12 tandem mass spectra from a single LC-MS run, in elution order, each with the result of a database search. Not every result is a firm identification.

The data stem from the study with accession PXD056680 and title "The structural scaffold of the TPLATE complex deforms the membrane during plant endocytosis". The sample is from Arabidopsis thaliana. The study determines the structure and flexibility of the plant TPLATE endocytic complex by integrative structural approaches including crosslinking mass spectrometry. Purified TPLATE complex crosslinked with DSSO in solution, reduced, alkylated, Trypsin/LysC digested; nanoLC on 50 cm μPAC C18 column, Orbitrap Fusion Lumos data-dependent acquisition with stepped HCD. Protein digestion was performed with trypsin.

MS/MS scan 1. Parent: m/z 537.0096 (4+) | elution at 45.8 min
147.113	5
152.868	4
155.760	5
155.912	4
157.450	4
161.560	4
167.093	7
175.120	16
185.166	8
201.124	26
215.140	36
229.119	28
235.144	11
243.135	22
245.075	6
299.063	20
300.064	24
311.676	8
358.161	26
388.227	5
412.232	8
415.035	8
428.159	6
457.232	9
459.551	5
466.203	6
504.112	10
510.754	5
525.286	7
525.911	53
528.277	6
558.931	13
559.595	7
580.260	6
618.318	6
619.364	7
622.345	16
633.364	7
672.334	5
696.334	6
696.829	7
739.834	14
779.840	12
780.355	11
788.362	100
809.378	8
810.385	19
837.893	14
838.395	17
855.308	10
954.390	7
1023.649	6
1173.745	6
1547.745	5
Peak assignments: 175.120 [y1 +R] | 388.227 [y3 +VN] | 525.286 [y4 +H] | 622.345 [y5 +P] | 311.676 [y5^2+] | 739.834 [y12^2+] | 788.362 [y13^2+ +P] | 525.911 [y13^3+] | 837.893 [y14^2+ +V] | 558.931 [y14^3+] | 243.135 [b2 +LE] | 358.161 [b3 +D] | 779.840 [y13-17^2+] | 215.140 [a2] | 201.124 [internal DI-28] | 229.119 [internal DI] | 245.075 [internal ED] | 457.232 [internal EDIV] | 466.203 [internal PSSH(+57.02)] | 838.395 [y14^2+ M+1]
Putative peptide: LEDIVPSSH(+57.02)NC(+57.02)DVPHVNR [60%]; LEDIVPSSHNC(+57.02)D(+57.02)VPHVNR [5%]
The doubt is over which residue is modified.

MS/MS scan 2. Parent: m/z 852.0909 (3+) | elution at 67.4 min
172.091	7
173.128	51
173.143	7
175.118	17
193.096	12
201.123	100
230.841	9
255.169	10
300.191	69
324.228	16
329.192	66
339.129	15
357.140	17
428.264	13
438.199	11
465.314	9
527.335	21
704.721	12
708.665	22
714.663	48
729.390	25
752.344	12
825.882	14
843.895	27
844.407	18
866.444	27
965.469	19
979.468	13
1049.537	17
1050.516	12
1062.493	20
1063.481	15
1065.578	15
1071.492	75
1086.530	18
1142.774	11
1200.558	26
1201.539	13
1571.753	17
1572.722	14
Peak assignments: 175.118 [y1 +R] | 329.192 [y3 +PG] | 428.264 [y4 +V] | 527.335 [y5 +V] | 729.390 [y7 +SD] | 866.444 [y8 +H] | 1086.530 [y10 +GY] | 1571.753 [y16] | 843.895 [y17^2+ +N(+0.98)] | 1071.492 [y22^2+] | 201.123 [b2 +TV] | 300.191 [b3 +V] | 1062.493 [y22-18^2+] | 173.128 [a2] | 357.140 [internal PDGS]
Putative peptide: TVVLPDGSVN(+0.98)GAGSVNGYHSDVVPGR [65%]; TVVLPDGSVNGAGSVN(+0.98)GYHSDVVPGR [30%]
The doubt is over which residue is modified.

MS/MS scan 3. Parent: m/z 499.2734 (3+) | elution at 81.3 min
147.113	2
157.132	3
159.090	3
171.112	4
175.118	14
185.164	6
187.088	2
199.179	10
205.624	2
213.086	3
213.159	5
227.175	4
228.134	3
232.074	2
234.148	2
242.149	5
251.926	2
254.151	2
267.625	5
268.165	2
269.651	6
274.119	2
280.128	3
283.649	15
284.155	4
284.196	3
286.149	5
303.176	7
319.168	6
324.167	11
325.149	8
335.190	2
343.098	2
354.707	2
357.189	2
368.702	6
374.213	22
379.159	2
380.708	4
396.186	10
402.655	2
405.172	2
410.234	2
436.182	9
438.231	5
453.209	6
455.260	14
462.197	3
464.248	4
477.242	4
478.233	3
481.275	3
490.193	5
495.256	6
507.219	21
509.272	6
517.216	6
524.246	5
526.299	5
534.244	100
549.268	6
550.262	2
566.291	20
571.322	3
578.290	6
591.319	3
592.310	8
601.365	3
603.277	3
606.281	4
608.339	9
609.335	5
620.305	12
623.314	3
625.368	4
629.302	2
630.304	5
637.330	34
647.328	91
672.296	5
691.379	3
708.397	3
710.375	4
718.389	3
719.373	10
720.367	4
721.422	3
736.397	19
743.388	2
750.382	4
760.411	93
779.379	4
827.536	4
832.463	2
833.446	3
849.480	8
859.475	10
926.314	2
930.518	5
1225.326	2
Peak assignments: 175.118 [y1 +R] | 303.176 [y2 +Q] | 374.213 [y3 +A] | 534.244 [y4 +C(+57.02)] | 267.625 [y4^2+] | 647.328 [y5 +L] | 324.167 [y5^2+] | 760.411 [y6 +L] | 380.708 [y6^2+] | 859.475 [y7 +V] | 930.518 [y8 +A] | 242.149 [b2 +LQ] | 438.231 [b4 +D(-18.01)V] | 566.291 [b5 +Q] | 637.330 [b6 +A] | 736.397 [b7 +V] | 849.480 [b8 +L] | 286.149 [y2-17] | 357.189 [y3-17] | 517.216 [y4-17] | 630.304 [y5-17] | 743.388 [y6-17] | 549.268 [b5-17] | 620.305 [b6-17] | 718.389 [b7-18] | 719.373 [b7-17] | 609.335 [a6] | 708.397 [a7] | 171.112 [internal AV] | 185.164 [internal VL-28] | 199.179 [internal LL-28] | 213.159 [internal VL] | 227.175 [internal LL] | 228.134 [internal VQ] | 232.074 [internal C(+57.02)A] | 274.119 [internal LC(+57.02)] | 284.196 [internal AVL] | 325.149 [internal QD(-18.01)V] | 396.186 [internal D(-18.01)VQA] | 453.209 [internal QD(-18.01)VQ]
Putative peptide: LQD(-18.01)VQAVLLC(+57.02)AQR [85%]

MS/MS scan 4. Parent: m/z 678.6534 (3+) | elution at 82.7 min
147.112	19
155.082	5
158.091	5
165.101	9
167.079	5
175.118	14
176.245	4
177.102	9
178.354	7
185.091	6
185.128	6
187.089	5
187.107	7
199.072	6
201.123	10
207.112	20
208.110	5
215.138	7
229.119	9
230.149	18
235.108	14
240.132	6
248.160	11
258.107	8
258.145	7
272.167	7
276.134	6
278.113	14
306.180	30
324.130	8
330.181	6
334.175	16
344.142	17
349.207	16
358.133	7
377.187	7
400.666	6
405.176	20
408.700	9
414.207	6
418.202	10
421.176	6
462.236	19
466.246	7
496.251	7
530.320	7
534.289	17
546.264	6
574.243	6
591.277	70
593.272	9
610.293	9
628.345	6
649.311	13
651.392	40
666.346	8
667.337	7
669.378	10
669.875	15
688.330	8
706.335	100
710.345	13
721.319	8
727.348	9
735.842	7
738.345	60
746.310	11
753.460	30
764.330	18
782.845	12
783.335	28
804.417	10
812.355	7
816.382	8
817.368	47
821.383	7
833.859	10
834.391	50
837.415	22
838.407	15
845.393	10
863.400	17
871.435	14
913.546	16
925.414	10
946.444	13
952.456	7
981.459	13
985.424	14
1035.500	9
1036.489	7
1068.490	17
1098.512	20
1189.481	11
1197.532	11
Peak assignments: 147.112 [y1 +K] | 248.160 [y2 +T] | 349.207 [y3 +T] | 534.289 [y5 +NA] | 649.311 [y6 +D] | 706.335 [y7 +G] | 834.391 [y8 +Q] | 981.459 [y9 +F] | 1068.490 [y10 +S] | 1197.532 [y11 +E] | 334.175 [b2 +(+57.02)-LY] | 462.236 [b3 +Q] | 591.277 [b4 +E] | 738.345 [b5 +F] | 837.415 [b6 +V] | 230.149 [y2-18] | 688.330 [y7-18] | 816.382 [y8-18] | 817.368 [y8-17] | 408.700 [y8-18^2+] | 574.243 [b4-17] | 721.319 [b5-17] | 306.180 [a2] | 710.345 [a5] | 201.123 [internal VE-28] | 207.112 [internal SF-28] | 229.119 [internal VE] | 235.108 [internal SF] | 258.107 [internal QE] | 276.134 [internal FQ] | 358.133 [internal GDNA] | 405.176 [internal QEF]
Putative peptide: (+57.02)-LYQEFVESFQGDNATTK [75%]

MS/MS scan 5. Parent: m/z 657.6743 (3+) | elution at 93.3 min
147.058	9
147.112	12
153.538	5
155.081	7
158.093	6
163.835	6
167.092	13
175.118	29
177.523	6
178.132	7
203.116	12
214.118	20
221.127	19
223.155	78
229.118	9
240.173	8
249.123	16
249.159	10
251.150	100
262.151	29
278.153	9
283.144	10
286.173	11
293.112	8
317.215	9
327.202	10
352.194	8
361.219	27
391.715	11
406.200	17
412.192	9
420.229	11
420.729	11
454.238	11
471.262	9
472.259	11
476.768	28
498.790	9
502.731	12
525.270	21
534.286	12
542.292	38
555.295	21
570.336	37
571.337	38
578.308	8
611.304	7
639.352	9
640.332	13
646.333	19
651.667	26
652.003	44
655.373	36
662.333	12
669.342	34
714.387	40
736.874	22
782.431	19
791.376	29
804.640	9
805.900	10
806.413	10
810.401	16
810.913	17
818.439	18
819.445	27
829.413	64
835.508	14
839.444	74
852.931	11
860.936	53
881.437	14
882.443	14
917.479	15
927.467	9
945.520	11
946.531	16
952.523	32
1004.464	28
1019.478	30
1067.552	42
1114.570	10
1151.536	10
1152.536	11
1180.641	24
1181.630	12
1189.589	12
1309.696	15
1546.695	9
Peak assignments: 175.118 [y1 +R] | 262.151 [y2 +S] | 361.219 [y3 +V] | 555.295 [y4 +H(+57.02)] | 278.153 [y4^2+] | 669.342 [y5 +N] | 782.431 [y6 +L] | 391.715 [y6^2+] | 839.444 [y7 +G] | 420.229 [y7^2+] | 952.523 [y8 +L] | 476.768 [y8^2+] | 1067.552 [y9 +D] | 534.286 [y9^2+] | 1180.641 [y10 +L] | 1309.696 [y11 +E] | 736.874 [y12^2+ +Y] | 810.401 [y13^2+ +F] | 860.936 [y14^2+ +T] | 917.479 [y15^2+ +L] | 251.150 [b2 +HL] | 352.194 [b3 +T] | 662.333 [b5 +FY] | 791.376 [b6 +E] | 1019.478 [b8 +LD] | 1189.589 [b10 +LG] | 805.900 [b13^2+ +LNH(+57.02)] | 158.093 [y1-17] | 525.270 [y9-18^2+] | 646.333 [y11-18^2+] | 1114.570 [b9-18] | 223.155 [a2] | 651.667 [precursor-18^3+] | 652.003 [precursor-17^3+] | 221.127 [internal TF-28] | 229.118 [internal LD] | 249.123 [internal TF] | 293.112 [internal YE] | 420.729 [y7^2+ M+1]
Putative peptide: HLTFYELDLGLNH(+57.02)VSR [90%]

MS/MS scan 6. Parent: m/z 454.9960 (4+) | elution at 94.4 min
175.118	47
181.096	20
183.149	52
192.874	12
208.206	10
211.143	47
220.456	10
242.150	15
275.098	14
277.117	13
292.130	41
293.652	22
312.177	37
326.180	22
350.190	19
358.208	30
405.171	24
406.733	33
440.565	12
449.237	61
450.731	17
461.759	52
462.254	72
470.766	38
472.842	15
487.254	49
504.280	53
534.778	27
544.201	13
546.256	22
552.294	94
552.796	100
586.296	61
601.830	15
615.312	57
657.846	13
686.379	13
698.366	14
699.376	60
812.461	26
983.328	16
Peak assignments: 175.118 [y1 +R] | 312.177 [y2 +H] | 449.237 [y3 +H] | 586.296 [y4 +H] | 293.652 [y4^2+] | 699.376 [y5 +L] | 350.190 [y5^2+] | 812.461 [y6 +I] | 406.733 [y6^2+] | 470.766 [y7^2+ +Q] | 552.294 [y8^2+ +Y] | 601.830 [y9^2+ +V] | 211.143 [b2 +PI] | 358.208 [b3 +F] | 487.254 [b4 +E] | 615.312 [b5 +Q] | 462.254 [y7-17^2+] | 183.149 [a2] | 450.731 [precursor-17^4+] | 242.150 [internal QI] | 277.117 [internal FE] | 292.130 [internal YQ] | 504.280 [internal VYQI] | 552.796 [y8^2+ M+1]
Putative peptide: PIFEQVYQILHHHR [99%]

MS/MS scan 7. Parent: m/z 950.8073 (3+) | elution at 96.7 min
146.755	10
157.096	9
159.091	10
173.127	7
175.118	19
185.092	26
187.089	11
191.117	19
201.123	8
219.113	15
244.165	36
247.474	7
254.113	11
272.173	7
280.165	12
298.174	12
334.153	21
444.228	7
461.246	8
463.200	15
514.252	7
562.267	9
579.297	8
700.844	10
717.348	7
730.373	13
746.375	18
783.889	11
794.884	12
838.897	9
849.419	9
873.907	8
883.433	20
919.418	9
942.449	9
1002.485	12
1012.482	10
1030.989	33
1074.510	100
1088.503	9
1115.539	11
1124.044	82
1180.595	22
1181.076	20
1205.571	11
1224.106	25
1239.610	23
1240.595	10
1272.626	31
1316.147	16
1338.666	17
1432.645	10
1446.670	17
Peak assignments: 175.118 [y1 +R] | 746.375 [y6] | 1205.571 [y10] | 1446.670 [y13 +PGS] | 1002.485 [y17^2+] | 1030.989 [y18^2+ +G] | 1074.510 [y19^2+ +S] | 1124.044 [y20^2+ +V] | 1180.595 [y21^2+ +I] | 1224.106 [y22^2+ +S] | 1272.626 [y23^2+ +P] | 1316.147 [y24^2+ +S] | 219.113 [b2 +AF] | 1115.539 [y20-17^2+] | 191.117 [a2] | 157.096 [internal SP-28] | 173.127 [internal SI-28] | 185.092 [internal SP] | 201.123 [internal SI] | 280.165 [internal PSI-18] | 298.174 [internal PSI] | 159.091 [immonium W]
Putative peptide: AFSPSIVSGSQWRPGSPFQSQNETVR as its M+1 isotope [90%]

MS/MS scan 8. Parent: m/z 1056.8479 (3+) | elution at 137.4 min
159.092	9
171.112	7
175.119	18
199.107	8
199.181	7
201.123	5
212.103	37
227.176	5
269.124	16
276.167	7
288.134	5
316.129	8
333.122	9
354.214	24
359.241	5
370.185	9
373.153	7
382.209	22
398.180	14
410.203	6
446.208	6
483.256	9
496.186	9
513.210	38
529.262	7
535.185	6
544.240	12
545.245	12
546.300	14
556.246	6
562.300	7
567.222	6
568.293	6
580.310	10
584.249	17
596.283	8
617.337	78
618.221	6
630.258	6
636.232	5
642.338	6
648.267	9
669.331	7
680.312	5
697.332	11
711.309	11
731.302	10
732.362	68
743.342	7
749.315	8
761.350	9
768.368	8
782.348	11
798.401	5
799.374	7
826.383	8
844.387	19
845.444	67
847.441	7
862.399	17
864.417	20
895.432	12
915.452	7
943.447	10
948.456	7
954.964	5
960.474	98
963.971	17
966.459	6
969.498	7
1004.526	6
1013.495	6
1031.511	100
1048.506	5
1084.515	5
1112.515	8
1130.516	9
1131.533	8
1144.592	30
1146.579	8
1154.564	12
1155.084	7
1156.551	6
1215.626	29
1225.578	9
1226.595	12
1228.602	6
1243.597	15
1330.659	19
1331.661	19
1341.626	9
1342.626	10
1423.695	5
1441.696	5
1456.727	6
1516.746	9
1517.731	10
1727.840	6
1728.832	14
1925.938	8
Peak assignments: no assignments
Putative peptide: not identified

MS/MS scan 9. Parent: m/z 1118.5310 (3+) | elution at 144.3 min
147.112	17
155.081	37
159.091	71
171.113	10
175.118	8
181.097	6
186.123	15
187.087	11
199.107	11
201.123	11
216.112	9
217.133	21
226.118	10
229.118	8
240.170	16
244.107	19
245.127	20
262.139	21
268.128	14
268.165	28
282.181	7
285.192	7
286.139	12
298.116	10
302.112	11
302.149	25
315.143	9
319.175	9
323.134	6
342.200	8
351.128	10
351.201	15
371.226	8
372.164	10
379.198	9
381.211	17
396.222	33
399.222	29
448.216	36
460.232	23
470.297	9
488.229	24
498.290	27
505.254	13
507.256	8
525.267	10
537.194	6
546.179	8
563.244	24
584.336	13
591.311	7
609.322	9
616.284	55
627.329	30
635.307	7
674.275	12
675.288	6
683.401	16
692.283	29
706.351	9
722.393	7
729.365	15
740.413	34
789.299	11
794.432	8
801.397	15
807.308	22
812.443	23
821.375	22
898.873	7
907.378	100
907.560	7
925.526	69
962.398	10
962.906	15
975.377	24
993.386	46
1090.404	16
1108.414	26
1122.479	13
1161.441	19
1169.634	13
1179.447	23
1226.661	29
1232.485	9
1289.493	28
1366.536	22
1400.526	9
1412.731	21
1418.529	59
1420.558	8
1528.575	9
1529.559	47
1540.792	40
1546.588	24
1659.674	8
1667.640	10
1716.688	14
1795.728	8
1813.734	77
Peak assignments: no assignments
Putative peptide: unidentified

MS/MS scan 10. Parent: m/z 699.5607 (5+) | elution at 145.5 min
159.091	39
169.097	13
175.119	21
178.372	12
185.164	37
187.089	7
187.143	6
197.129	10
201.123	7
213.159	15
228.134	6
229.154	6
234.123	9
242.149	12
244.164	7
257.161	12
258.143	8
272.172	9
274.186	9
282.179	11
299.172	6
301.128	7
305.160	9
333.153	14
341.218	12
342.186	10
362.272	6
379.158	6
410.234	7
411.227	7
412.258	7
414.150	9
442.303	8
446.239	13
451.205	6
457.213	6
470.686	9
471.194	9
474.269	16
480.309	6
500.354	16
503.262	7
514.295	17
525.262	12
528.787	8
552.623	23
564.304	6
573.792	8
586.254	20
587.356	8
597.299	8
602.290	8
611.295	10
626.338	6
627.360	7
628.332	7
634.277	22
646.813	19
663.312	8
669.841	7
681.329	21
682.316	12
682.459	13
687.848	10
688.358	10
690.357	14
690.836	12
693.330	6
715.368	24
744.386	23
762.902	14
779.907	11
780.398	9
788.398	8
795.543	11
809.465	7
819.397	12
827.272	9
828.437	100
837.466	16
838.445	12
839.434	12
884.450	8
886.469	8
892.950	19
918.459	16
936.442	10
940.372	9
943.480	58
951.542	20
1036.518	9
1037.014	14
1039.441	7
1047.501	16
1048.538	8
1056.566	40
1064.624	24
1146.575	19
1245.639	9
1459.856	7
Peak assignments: 503.262 [y4] | 819.397 [y6 +C(+57.02)R] | 918.459 [y7 +V] | 1047.501 [y8 +E] | 1146.575 [y9 +V] | 573.792 [y9^2+] | 1245.639 [y10 +V] | 687.848 [y11^2+ +E] | 744.386 [y12^2+ +L] | 779.907 [y13^2+ +A] | 828.437 [y14^2+ +P] | 552.623 [y14^3+] | 892.950 [y15^2+ +E] | 943.480 [y16^2+ +T] | 1036.518 [y17^2+ +W] | 213.159 [b2 +VI] | 341.218 [b4 +GA] | 229.154 [y2-17] | 884.450 [y15-17^2+] | 1048.538 [b11-18] | 185.164 [a2] | 242.149 [internal IGA] | 282.179 [internal PAL] | 299.172 [internal ALN] | 379.158 [internal YGTG] | 411.227 [internal EPAL] | 159.091 [immonium W] | 1037.014 [y17^2+ M+1]
Putative peptide: VIGALAYGTGYGALNWTEPALEVVEVC(+57.02)RPC(+57.02)VK as its M+1 isotope [90%]

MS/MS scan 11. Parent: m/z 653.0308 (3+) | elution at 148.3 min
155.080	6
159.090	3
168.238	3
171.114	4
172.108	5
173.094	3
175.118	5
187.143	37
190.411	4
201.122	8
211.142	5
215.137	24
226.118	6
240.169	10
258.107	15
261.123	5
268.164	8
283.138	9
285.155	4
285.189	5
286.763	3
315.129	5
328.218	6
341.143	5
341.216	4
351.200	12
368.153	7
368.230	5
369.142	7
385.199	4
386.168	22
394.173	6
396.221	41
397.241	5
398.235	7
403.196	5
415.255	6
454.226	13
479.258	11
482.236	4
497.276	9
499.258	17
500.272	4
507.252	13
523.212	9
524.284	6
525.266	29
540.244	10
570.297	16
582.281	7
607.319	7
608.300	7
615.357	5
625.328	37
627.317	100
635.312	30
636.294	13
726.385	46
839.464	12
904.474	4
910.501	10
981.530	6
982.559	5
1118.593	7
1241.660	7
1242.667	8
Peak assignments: 175.118 [y1 +R] | 386.168 [y3 +ND(-18.01)] | 499.258 [y4 +L] | 570.297 [y5 +A] | 627.317 [y6 +G] | 726.385 [y7 +V] | 839.464 [y8 +L] | 910.501 [y9 +A] | 981.530 [y10 +A] | 1241.660 [y12 +PY] | 215.137 [b2 +TI] | 328.218 [b3 +L] | 415.255 [b4 +S] | 615.357 [b6 +IS] | 1118.593 [b11] | 482.236 [y4-17] | 397.241 [b4-18] | 187.143 [a2] | 341.216 [internal ALVG] | 403.196 [internal PYAA] | 1242.667 [y12 M+1]
Putative peptide: TILSISTPYAALVGALND(-18.01)R [90%]

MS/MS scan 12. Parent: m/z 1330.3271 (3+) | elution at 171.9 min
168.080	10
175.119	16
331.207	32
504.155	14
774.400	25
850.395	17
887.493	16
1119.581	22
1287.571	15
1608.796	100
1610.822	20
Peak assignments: 175.119 [y1 +R] | 331.207 [y3 +GV] | 774.400 [y7] | 887.493 [y8 +I] | 1119.581 [y10 +TM] | 1608.796 [y14]
Putative peptide: TASLPDEYFVVLVGDMITEDALPTYQTMINTLDGVR as its M+1 isotope [60%]